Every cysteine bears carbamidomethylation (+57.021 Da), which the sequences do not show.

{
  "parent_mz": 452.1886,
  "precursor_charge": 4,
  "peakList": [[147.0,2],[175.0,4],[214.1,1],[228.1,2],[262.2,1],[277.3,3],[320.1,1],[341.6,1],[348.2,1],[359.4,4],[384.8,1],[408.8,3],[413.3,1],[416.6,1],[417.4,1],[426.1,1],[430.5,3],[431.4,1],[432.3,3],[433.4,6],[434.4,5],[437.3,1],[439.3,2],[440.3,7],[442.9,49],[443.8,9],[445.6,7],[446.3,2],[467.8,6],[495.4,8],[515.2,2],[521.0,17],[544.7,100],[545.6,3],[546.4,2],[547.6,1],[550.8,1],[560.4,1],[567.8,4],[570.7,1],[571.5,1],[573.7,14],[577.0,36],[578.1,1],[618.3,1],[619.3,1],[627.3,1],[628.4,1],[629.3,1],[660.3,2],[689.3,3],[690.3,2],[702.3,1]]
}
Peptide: SSACYHCEEEGHLAR - 0.99
Modified residues: only the fixed ones
Chemical formula: C72H108N24O27S2
Theoretical neutral mass: 1804.7257 Da
Mass error: -0.2 ppm
Share of listed intensity explained: 41%
Backbone bonds with an ion: 3 of 14
Peak labels:
359.4	y3
277.3	y5²⁺
573.7	y14³⁺
521.0	y12³⁺ or b13³⁺
544.7	y13³⁺ or b14³⁺

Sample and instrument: Sample: Magallana gigas. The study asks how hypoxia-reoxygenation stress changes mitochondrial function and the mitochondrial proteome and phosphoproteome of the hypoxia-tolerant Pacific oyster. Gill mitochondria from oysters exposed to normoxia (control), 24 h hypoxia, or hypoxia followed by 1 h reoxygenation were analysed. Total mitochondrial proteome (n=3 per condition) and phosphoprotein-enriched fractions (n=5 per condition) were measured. Recorded for this sample: material: gill mitochondria; extract: phosphoprotein-enriched mitochondrial proteins. The proteins were cleaved with trypsin. Fragment masses are of low resolution, good to about 0.5 m/z.